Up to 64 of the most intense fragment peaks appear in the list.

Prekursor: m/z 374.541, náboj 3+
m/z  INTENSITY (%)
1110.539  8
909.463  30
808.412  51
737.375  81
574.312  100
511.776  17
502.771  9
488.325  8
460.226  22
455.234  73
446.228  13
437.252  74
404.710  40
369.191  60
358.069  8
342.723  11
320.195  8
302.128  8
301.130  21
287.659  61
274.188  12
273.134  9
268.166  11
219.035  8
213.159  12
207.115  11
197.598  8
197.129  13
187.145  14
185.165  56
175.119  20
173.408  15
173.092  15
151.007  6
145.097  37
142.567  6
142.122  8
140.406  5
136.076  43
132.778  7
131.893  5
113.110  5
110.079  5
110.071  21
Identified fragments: 175.119: y1 +R, 274.188: y2 +V, 437.252: y3 +Y, 574.312: y4 +H, 287.659: y4^2, 737.375: y5 +Y, 369.191: y5^2, 808.412: y6 +A, 404.710: y6^2, 909.463: y7 +T, 455.234: y7^2, 511.776: y8^2 +L, 213.159: b2 +VL, 446.228: y7-H2O^2, 502.771: y8-H2O^2, 185.165: a2, 145.097: int(TA-CO), 173.092: int(TA), 273.134: int(YH-CO), 301.130: int(YH), 110.071: imm(H), 136.076: imm(Y)
ID: VLTAYHYVR
Probability correct: 99%
Formula: C53H80N14O13 | Theoretical neutral mass: 1120.6029 Da | Intensity explained: 81% | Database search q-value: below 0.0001 | Protein match: Lipoprotein LprG (FEAC_11590, A0A0D8FUR9) | Location: 44-52 | Organism: Ferrimicrobium acidiphilum | Residues whose order the peaks leave open: none

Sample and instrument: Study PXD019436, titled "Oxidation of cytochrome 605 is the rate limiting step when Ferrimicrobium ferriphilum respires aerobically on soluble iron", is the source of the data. Material from Ferrimicrobium acidiphilum DSM 19497 was analysed. Recorded for this sample: strain: DSM 19497; material: cells. Peptides were generated by digestion with trypsin. The spectra come from Orbitrap Fusion, and fragmentation was by HCD.